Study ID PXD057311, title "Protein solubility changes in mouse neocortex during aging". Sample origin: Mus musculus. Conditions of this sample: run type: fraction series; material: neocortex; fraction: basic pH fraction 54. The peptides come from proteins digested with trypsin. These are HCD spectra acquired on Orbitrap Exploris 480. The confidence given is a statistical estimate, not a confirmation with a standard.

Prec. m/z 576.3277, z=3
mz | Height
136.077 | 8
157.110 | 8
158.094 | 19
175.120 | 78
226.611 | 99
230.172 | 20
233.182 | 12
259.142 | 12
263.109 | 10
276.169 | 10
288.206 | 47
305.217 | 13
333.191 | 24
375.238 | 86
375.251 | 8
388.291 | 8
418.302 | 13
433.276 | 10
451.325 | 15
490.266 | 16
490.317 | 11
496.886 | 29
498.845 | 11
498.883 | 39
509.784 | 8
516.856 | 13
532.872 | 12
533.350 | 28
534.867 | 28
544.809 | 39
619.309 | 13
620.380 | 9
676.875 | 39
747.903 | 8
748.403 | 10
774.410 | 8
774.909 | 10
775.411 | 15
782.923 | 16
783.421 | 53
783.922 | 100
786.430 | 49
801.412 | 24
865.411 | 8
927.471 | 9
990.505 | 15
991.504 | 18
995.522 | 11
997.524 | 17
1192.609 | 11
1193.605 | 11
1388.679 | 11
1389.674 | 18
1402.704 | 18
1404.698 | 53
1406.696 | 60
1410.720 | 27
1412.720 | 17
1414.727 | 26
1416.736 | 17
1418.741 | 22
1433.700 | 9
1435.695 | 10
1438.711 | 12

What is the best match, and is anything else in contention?
- (tmtpro)-QNK(tmtpro)EEDVTR [almost certain, 99%]

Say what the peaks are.
175.120 -> y1, 276.169 -> y2, 375.238 -> y3, 490.266 -> y4, 619.309 -> y5, 433.276 -> b1, 490.317 -> b3++, 676.875 -> b6++, 157.110 -> y1-H2O, 158.094 -> y1-NH3, 259.142 -> y2-NH3, 305.217 -> cleaved tag